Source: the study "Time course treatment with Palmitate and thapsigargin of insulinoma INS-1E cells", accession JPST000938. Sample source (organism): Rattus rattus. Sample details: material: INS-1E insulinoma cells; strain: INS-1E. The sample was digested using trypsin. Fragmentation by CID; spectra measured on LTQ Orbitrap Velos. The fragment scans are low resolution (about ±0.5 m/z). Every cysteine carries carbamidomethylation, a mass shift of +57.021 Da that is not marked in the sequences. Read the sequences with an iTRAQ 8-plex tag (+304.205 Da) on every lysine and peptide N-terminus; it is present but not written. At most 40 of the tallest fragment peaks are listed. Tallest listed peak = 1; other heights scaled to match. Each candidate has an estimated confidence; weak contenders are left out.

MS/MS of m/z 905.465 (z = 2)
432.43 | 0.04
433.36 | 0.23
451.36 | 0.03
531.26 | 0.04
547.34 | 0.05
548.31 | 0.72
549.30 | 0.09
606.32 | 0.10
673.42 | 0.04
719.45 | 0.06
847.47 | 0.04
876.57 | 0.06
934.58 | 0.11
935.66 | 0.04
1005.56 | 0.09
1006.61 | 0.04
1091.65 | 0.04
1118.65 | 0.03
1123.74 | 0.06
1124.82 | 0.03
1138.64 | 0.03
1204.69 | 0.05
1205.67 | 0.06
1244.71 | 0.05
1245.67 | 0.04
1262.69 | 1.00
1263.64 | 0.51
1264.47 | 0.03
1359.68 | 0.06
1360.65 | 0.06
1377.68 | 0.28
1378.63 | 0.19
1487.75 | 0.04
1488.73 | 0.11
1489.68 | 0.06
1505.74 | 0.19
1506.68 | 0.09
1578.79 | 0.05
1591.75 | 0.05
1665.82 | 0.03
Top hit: QN(deam)GSLASQISSAEGR (99%)
Modified residues: deamidation on N2
Chemical formula: C66[13C]7H124N23[15N]O29
Calculated monoisotopic mass: 1808.9171 Da
Explained intensity: 80%
Bonds covered: 11 of 14
Peak annotations: 432.43: y4; 433.36: b1; 531.26: b2-NH3; 548.31: b2; 549.30: b2 iso1; 606.32: y6; 719.45: y7; 847.47: y8; 876.57: b6; 934.58: y9; 1005.56: y10; 1006.61: y10 iso1; 1091.65: b8; 1118.65: y11; 1204.69: b9; 1205.67: y12; 1244.71: y13-H2O; 1262.69: y13; 1263.64: y13 iso1; 1359.68: y14-H2O; 1377.68: y14; 1378.63: y14 iso1; 1578.79: b13